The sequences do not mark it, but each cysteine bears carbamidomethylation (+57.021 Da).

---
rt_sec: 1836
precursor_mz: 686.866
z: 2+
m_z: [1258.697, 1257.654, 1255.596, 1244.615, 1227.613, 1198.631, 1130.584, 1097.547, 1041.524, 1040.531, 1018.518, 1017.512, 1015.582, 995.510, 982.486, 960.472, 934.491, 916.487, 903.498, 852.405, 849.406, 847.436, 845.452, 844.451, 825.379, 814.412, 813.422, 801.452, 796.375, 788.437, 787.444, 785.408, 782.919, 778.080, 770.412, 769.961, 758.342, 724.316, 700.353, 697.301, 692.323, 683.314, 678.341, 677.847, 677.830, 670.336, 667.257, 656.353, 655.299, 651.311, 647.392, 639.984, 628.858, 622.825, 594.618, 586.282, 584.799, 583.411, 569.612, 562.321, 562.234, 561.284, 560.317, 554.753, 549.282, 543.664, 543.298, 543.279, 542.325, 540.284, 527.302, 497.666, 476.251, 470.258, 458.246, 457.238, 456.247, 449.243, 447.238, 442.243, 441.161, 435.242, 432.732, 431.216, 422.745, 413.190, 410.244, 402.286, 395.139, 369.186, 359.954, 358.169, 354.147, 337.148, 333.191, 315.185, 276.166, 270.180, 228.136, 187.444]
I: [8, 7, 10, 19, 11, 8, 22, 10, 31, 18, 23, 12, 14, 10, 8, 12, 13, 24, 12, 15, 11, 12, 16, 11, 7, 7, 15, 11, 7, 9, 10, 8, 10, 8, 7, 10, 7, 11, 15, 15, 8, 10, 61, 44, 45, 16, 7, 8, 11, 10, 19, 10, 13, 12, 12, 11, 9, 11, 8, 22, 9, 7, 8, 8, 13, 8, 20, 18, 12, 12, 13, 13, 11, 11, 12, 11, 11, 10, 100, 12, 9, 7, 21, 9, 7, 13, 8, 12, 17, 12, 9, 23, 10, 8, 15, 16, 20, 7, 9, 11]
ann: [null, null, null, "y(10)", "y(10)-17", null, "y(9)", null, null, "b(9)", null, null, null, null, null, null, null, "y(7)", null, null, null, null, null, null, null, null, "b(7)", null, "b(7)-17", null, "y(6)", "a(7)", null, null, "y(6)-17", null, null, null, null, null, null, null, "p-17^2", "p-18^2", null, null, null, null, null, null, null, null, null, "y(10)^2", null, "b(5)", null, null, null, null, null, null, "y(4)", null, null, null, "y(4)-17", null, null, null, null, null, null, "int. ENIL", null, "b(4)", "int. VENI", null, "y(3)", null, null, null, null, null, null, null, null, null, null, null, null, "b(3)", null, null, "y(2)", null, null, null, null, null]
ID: KNDVENILNWK - secure, 99%
Modifications: none
Theoretical neutral mass: 1371.7147 Da
Explained intensity: 33%
Bond coverage: 8 of 10
Neutral mass: 1371.717 Da
Order not fixed by the main ion series: N6-I7, W10-K11

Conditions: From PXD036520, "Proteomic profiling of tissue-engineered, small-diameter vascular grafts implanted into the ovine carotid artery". Derived from Ovis aries. Protein cleavage by trypsin. MS/MS acquired on timsTOF Pro.